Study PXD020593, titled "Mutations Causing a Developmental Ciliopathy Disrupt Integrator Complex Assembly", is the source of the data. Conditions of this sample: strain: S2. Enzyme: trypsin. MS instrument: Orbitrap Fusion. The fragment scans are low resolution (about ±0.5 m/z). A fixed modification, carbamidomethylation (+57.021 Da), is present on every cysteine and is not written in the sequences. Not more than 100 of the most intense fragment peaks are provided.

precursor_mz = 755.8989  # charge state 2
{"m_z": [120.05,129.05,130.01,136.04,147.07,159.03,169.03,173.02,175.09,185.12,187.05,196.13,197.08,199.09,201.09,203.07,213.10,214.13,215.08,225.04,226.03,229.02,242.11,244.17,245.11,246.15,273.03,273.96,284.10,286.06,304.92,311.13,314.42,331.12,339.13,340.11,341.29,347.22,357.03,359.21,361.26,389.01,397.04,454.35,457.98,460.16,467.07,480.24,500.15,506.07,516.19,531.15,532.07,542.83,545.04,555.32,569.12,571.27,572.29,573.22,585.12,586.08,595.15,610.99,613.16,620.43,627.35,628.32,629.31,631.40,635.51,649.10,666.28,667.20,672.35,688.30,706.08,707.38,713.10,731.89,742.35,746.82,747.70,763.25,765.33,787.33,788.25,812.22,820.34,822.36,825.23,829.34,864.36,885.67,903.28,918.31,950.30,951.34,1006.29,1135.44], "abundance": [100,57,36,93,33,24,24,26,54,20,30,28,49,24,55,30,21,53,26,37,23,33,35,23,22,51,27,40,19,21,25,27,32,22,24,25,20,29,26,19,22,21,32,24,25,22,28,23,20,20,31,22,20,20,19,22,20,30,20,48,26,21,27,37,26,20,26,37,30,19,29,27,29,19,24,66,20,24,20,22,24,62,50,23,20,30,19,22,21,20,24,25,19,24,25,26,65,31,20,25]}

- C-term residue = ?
  R, that is, arginine.

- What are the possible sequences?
  QLDGFYVDLAITR
Reliability: very strong, 99%

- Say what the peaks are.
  {"imm(F)": 120.05, "imm(Y)": 136.04, "y(1)": 175.09, "a(2)": 214.13, "b(2)-NH3": 225.04, "b(2)": 242.11, "b(3)-H2O": 339.13, "b(3)-NH3": 340.11, "b(3)": 357.03, "y(3)": 389.01, "b(4)-NH3": 397.04, "y(4)": 460.16, "y(5)-H2O": 555.32, "y(5)": 573.22, "y(6)": 688.30, "p-H2O++": 746.82, "y(7)": 787.33, "y(7) isotope": 788.25, "y(8)": 950.30, "y(8) isotope": 951.34}